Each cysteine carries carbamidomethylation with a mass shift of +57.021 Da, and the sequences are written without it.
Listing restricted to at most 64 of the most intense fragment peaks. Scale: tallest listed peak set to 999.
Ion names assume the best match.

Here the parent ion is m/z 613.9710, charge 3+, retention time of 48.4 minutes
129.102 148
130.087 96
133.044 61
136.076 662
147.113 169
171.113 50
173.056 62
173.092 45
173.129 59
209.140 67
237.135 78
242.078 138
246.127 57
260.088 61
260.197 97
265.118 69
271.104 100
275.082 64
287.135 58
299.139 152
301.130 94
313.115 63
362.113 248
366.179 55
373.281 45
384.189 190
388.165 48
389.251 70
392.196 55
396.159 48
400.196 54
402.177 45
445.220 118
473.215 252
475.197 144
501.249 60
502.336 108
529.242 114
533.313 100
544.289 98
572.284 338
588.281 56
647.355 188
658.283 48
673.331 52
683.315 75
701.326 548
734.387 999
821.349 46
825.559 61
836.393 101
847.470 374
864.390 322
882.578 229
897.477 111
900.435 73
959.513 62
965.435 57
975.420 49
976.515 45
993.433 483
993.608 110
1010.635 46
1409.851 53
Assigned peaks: 147.113 (y1), 260.197 (y2), 373.281 (y3), 533.313 (y4), 647.355 (y5), 734.387 (y6), 847.470 (y7), 976.515 (y8), 173.092 (b2), 473.215 (b4), 572.284 (b5), 701.326 (b6), 864.390 (b7), 993.433 (b8), 129.102 (y1-H2O), 130.087 (y1-NH3), 683.315 (b6-H2O), 975.420 (b8-H2O), 445.220 (a4), 544.289 (a5), 673.331 (a6), 836.393 (a7), 965.435 (a8), 209.140 (int HV-CO), 237.135 (int HV), 265.118 (int TY), 275.082 (int NC), 301.130 (int YH), 362.113 (int SNC), 366.179 (int HVE), 388.165 (int NCI), 400.196 (int YHV), 402.177 (int TYH), 475.197 (int ISNC), 501.249 (int TYHV), 529.242 (int YHVE), 133.044 (immonium C(cam)), 136.076 (immonium Y)
Sequence: ATYHVEYEISNCIIK
P(correct): 99%
Modified residues: only the fixed ones | Formula: C82H126N20O26S | Calculated monoisotopic mass: 1838.8873 Da | Precursor error: +2.1 ppm | Bonds covered: 12 of 14 | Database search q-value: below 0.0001 | Measured neutral mass: 1838.891 Da | Order not shown by the fragments: A1-T2, Y3-H4
Looks chimeric with: DGSAVTANLQGPLIINKK, charge 3, m/z 613.68; its peaks: 173.056 (b2), 260.088 (b3), 389.251 (y3), 502.336 (y4), 825.559 (y7), 882.578 (y8), 1010.635 (y9), 1409.851 (y13)

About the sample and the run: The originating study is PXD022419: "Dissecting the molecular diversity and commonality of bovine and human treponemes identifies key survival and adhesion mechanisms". The sample: organism: Treponema phagedenis; material: cell pellet. Proteins were cut into peptides with trypsin. Analysis was carried out on Q Exactive.